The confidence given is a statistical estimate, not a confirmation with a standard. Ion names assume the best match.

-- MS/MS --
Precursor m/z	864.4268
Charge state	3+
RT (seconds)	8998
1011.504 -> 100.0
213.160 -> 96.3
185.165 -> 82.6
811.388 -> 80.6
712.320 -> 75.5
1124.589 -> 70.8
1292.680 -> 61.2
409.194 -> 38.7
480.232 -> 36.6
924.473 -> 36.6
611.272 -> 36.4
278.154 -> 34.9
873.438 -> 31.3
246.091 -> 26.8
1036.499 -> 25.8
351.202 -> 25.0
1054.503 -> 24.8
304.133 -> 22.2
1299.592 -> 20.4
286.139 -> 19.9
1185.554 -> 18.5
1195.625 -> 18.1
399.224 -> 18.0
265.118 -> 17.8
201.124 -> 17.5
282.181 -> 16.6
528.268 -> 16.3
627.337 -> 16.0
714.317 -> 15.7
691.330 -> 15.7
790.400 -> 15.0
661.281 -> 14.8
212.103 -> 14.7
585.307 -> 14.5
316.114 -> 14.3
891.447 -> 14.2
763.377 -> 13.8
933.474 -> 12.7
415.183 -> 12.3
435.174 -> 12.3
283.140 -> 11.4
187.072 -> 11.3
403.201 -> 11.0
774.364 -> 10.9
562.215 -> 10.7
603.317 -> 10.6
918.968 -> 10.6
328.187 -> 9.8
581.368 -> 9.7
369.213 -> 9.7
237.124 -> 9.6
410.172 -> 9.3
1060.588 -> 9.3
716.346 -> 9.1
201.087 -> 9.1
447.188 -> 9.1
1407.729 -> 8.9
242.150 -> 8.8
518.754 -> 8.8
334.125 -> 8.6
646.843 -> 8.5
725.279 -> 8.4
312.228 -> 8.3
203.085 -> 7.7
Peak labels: a2 185.17, int DA 187.07, int AE 201.09, int LS 201.12, int MA 203.09, int NP 212.10, b2 213.16, int YT-CO 237.12, int MN 246.09, int YT 265.12, y2 278.15, int PAL 282.18, int NPA 283.14, int VDA 286.14, int TMA 304.13, b3 312.23, int DAE 316.11, int LVD 328.19, int MAM 334.13, int PALS 369.21, int LVDA 399.22, int VTMA 403.20, y3 409.19, int VDAE 415.18, int TMAM 435.17, y4 480.23, int PALSLV 581.37, y5 611.27, b6 627.34, y12++ 646.84, y6 712.32, b7 790.40, y7 811.39, b8-H2O 873.44, b8 891.45, y8 924.47, y9 1011.50, b9-H2O 1036.50, b9 1054.50, y10 1124.59, b10 1185.55, y11 1195.63, y12 1292.68, b11 1299.59
Suggested sequence: VLVDAEYTYMNPALSLVTMAMMK, 99%
PTMs: none | Precursor mass error: +1.2 ppm | Explained intensity: 84% | Bonds covered: 18 of 22 | Protein: Proline dehydrogenase (PRODH2, E6ZH40) | Organism: Dicentrarchus labrax | Neutral mass: 2590.259 Da | Order not fixed by the main ion series: V1-L2, D4-E6, M22-K23

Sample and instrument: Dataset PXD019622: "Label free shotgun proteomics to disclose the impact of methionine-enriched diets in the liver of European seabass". Sampled organism(s): Dicentrarchus labrax. Sample details: material: liver; time: 85 days of feeding. The digest was prepared with trypsin. Instrument: Q Exactive.